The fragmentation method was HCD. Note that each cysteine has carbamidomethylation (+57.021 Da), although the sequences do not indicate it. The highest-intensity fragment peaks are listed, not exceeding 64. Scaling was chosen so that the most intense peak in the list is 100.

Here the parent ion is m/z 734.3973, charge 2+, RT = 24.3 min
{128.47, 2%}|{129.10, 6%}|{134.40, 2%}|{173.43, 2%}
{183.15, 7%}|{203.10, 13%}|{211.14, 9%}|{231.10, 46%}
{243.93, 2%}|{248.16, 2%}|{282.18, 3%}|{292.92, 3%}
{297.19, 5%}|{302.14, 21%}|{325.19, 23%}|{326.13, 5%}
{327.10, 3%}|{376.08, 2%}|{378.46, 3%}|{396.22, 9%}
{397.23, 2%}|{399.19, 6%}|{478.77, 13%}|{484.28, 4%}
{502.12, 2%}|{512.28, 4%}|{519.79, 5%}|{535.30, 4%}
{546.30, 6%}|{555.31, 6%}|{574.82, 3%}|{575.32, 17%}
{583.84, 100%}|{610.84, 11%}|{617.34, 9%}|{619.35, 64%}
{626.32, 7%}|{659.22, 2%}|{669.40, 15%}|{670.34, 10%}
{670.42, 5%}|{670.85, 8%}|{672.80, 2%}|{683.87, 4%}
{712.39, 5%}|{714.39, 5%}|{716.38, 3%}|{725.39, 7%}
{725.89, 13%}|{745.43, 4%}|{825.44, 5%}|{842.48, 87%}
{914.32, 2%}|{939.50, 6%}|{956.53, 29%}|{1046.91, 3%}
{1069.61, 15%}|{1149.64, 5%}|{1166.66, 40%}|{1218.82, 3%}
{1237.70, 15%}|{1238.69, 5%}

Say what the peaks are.
y4 at 546.30 | y5 at 617.34 | y6 at 745.43 | y7 at 842.48 | y8 at 956.53 | y8(2+) at 478.77 | y9 at 1069.61 | y10 at 1166.66 | y10(2+) at 583.84 | y11 at 1237.70 | y11(2+) at 619.35 | y12(2+) at 683.87 | b2 at 231.10 | b3 at 302.14 | b4 at 399.19 | b5 at 512.28 | b6 at 626.32 | y1-H2O at 129.10 | y8-NH3 at 939.50 | y10-NH3 at 1149.64 | y10-NH3(2+) at 575.32 | y11-NH3(2+) at 610.84 | a2 at 203.10 | a5 at 484.28 | prec-H2O(2+) at 725.39 | prec-NH3(2+) at 725.89 | internal PL-CO at 183.15 | internal PL at 211.14 | internal APL at 282.18 | internal PKA at 297.19 | internal PLN at 325.19 | internal APLN at 396.22

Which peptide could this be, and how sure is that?
TEAPLNPKANREK [almost certain]

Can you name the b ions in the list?
b2, b3, b4, b5 and b6.